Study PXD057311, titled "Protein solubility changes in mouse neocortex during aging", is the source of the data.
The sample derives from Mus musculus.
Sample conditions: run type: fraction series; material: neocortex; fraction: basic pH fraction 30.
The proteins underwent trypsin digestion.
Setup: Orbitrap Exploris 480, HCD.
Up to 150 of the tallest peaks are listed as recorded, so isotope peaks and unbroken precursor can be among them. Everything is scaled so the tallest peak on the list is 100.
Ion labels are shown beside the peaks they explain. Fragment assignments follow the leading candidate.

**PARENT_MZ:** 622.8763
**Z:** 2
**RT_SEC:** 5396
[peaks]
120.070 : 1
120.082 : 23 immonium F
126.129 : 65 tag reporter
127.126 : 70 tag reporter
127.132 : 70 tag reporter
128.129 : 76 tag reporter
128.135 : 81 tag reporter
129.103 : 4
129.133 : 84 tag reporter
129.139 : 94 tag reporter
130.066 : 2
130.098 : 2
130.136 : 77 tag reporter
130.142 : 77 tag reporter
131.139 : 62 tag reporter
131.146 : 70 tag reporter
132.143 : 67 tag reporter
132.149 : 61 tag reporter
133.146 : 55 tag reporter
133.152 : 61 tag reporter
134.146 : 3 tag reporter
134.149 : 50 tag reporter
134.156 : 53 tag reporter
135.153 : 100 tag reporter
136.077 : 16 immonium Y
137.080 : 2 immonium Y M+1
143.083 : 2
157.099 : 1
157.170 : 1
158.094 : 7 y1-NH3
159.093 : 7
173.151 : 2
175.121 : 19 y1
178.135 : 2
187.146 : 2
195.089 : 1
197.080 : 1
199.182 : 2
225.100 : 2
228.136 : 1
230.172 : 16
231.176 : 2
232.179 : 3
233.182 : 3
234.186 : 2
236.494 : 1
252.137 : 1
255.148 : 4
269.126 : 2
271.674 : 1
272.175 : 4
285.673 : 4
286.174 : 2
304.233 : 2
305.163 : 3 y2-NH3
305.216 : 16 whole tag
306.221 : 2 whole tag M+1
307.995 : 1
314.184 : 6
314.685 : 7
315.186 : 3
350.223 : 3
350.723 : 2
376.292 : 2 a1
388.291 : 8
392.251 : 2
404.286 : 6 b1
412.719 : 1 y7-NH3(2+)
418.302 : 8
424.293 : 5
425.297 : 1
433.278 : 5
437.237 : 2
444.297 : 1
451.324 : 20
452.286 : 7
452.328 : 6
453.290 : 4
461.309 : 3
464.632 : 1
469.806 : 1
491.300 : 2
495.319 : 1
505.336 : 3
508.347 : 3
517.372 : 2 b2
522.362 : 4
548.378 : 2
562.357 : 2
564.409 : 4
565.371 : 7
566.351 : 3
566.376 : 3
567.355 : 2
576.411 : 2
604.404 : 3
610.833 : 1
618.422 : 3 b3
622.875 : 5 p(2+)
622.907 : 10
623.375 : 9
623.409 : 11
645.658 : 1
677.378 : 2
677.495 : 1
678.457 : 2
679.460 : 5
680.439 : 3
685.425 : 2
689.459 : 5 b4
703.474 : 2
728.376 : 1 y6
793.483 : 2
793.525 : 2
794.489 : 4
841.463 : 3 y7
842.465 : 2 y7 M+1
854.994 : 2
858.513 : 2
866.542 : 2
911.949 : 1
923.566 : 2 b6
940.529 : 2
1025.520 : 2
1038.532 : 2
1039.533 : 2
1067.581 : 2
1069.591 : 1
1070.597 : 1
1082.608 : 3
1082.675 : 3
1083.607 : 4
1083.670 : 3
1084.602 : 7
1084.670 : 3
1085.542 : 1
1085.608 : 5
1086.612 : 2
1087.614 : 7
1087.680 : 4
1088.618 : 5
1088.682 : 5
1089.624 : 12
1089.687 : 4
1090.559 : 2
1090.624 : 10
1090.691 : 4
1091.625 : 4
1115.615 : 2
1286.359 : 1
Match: [+304.2071]-VLTAYAFR, 98%
Mass error: +10.5 ppm | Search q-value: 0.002 | Residues whose order the peaks leave open: Y5-A6